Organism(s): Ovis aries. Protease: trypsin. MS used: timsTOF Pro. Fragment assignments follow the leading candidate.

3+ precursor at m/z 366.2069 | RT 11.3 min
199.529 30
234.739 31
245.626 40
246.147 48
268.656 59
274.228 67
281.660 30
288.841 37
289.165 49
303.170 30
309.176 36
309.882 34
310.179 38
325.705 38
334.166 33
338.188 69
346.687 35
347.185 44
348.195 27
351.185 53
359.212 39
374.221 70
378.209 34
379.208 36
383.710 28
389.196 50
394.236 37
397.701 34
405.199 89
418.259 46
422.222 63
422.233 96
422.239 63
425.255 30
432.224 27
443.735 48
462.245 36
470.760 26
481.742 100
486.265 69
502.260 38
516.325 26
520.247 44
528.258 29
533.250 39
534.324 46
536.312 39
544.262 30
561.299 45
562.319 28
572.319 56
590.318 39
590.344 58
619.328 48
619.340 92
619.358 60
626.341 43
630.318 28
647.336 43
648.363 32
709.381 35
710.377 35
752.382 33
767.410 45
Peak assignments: -
Proposed sequence: unknown